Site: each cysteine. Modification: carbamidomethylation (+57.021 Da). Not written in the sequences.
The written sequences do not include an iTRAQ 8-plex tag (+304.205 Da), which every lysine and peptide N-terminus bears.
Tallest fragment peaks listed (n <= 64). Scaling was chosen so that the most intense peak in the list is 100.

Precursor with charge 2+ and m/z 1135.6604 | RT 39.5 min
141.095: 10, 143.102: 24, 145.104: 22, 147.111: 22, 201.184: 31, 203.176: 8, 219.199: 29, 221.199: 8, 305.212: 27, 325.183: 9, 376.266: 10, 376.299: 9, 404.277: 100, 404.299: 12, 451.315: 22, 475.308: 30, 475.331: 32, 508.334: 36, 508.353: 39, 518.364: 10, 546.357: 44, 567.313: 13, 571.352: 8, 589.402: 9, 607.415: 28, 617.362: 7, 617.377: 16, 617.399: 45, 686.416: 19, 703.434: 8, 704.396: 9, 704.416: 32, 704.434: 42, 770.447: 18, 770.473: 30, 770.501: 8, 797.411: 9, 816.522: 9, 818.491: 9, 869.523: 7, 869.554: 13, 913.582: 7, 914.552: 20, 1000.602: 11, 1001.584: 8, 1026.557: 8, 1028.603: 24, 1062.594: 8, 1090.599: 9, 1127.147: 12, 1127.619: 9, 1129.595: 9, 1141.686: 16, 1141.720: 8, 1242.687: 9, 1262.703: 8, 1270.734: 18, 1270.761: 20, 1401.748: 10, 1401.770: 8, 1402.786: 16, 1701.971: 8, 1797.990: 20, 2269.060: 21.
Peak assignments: {"y1": 451.315, "y2": 508.334, "y3": 607.415, "y4": 770.473, "y5": 869.554, "y8": 1242.687, "b1": 404.277, "b3": 546.357, "b4": 617.399, "b5": 704.416, "b7": 914.552, "b8": 1028.603, "b9": 1141.686, "b10": 1270.734, "b11": 1401.770, "b5-H2O": 686.416, "a3": 518.364, "a8": 1000.602, "precursor-NH3^2": 1127.147, "internal PINLE": 567.313, "intact tag": 305.212}
Match: VAAASPINLEMVYVGK [secure]
Molecular formula: C89[13C]14H172N24[15N]2O28S | Precursor mass error: +4.3 ppm | Share of listed intensity explained: 46% | Cleavages seen: 13 of 15 | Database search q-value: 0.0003 | Protein: Protein SIEVE ELEMENT OCCLUSION B (Ahy_A06g029900, A0A445CUI0) | Protein positions: 538-553 | Observed mass: 2269.306 Da | Stretches of unproven order: P6-I7

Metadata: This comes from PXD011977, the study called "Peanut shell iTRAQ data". This one is from Arachis hypogaea. Experimental condition: run type: fraction series; material: shell; extract: high-pH reversed-phase peptide fraction; itraq channels: mixed treatment conditions. Cleavage enzyme: trypsin. Data were collected on TripleTOF 5600.